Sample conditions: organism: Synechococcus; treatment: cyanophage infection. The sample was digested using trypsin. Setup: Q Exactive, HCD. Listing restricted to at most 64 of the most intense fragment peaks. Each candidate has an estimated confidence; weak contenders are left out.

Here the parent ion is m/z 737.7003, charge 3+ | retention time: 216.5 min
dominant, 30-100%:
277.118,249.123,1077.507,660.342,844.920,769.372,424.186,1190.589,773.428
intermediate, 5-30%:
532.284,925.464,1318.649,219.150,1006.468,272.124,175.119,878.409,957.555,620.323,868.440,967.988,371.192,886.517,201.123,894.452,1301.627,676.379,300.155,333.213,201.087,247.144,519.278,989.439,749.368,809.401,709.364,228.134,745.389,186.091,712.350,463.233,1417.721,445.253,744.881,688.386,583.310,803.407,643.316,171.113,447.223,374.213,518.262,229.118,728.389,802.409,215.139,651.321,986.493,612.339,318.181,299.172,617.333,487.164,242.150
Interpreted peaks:
internal VA	171.11
internal AE	201.09
internal FV-CO	219.15
internal VQ	228.13
internal QL	242.15
internal FV	247.14
a2	249.12
internal AEA	272.12
b2	277.12
internal AVQ	299.17
internal VAE	300.16
internal FVA	318.18
y2	333.21
internal VAEA	371.19
b3	424.19
internal EFVA	447.22
y4	519.28
y5	620.32
y11-NH3++	651.32
y12++	709.36
y13++	744.88
y13++ isotope	745.39
y6	749.37
y14++	809.40
y15++	844.92
y7	878.41
y16++	894.45
y17++	967.99
y8-NH3	989.44
y8	1006.47
y9	1077.51
y10	1190.59
y11-NH3	1301.63
y11	1318.65
y12	1417.72
Match: FEFVAEAVQLAQEETGEK[+58.0055]K (0.70); else FEFVAEAVQLAQEETGEKK[+58.0055] (0.05)
The site of the modification is ambiguous.